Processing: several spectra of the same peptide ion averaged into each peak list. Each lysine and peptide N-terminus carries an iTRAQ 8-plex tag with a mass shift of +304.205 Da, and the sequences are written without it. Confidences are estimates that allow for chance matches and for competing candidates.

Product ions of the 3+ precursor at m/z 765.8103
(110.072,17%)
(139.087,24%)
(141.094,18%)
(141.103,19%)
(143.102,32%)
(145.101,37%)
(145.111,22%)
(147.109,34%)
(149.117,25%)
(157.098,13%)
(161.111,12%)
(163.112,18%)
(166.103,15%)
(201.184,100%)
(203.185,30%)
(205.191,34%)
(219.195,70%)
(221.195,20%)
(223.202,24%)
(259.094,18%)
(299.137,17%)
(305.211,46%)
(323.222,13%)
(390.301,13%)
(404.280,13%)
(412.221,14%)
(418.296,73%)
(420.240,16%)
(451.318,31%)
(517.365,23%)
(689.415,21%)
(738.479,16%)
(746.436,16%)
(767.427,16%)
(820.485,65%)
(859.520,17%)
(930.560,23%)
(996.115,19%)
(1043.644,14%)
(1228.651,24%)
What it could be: {"IVGDGIAIKPTGNK": "99%"}
Formula: C82[13C]21H179N26[15N]3O28 | Calculated mass: 2294.4090 Da | Share of listed intensity explained: 34% | Bond coverage: 9 of 13 | Protein: PTS system glucose-specific EIIA component (crr, P69783) | Protein positions: 46-59 | Order not shown by the fragments: G3-D4, P10-N13
Peak assignments:
418.296	b1
820.485	y5
305.211	cleaved tag
451.318	y1
517.365	b2
930.560	b7
689.415	b4
859.520	b6
746.436	b5
738.479	b9++
1043.644	b8
390.301	a1

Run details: The specimen is from Escherichia coli. Which fragmentation method? HCD.